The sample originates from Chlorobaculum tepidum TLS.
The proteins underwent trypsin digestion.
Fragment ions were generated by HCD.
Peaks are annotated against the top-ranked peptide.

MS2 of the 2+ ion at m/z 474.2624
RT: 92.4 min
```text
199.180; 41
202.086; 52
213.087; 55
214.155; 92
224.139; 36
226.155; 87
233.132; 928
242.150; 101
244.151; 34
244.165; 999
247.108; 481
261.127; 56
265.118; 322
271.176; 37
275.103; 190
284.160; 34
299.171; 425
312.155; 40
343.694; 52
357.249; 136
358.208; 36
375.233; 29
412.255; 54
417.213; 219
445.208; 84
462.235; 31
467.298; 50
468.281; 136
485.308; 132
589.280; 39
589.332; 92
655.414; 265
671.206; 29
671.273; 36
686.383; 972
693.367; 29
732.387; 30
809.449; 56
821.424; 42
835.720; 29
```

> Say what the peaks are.
244.165 y2, 357.249 y3, 485.308 y4, 655.414 y6, 226.155 y2-18, 467.298 y4-18, 468.281 y4-17, 275.103 b2-18, 445.208 b4-18, 265.118 a2, 299.171 internal GIQ, 412.255 internal GIQI, 462.235 internal YGIQ

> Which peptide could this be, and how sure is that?
EYGIQIPK
ID confidence: 0.99

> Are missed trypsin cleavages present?
There are none.

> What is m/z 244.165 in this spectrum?
m/z 244.165 = y2; the last 2 residues (PK), charge 1+.

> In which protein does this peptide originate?
2-isopropylmalate synthase (leuA-2, Q8KAP9), residues 395 to 402.

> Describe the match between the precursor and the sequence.
The error is -2.3 ppm relative to the theoretical m/z of 474.2635.